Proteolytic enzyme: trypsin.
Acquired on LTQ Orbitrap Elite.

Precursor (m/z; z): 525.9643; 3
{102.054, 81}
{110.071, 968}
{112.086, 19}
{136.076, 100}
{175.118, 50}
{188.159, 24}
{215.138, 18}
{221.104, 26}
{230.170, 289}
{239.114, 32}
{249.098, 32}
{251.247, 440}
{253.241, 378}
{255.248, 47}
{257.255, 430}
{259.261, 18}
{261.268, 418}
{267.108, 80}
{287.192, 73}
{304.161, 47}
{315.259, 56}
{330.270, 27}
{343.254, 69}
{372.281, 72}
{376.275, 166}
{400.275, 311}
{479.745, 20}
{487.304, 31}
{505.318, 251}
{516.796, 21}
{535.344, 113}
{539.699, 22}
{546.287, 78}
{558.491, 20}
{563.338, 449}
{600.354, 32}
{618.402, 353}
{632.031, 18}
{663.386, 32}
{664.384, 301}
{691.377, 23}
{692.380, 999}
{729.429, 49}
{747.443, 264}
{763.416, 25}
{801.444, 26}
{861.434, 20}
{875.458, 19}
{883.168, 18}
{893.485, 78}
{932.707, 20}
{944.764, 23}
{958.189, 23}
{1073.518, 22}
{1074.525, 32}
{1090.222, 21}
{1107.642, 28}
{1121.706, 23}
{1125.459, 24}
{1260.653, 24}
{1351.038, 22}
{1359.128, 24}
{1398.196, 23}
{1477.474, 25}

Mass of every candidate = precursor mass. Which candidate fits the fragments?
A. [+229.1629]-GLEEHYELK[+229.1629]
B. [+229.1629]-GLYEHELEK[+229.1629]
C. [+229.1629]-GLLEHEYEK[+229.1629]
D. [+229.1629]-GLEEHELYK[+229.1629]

(B)
b and y ions matched to peaks: 5 for A, 9 for B, 4 for C and 3 for D.

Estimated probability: 99%
Fragment ions:
- y1 +K[+229.1629], 376.275
- y2 +E, 505.318
- y3 +L, 618.402
- y4 +E, 747.443
- b1 +[+229.1629]-G, 287.192
- b2 +L, 400.275
- b3 +Y, 563.338
- b4 +E, 692.380
- b6++ +HE, 479.745
- y2-H2O, 487.304
- y4-H2O, 729.429
- a2, 372.281
- a3, 535.344
- a4, 664.384
- internal-EH-CO, 239.114
- internal-EH-H2O, 249.098
- internal-EH, 267.108
- Imm-E, 102.054
- Imm-H, 110.071
- Imm-Y, 136.076
- cleaved tag, 230.170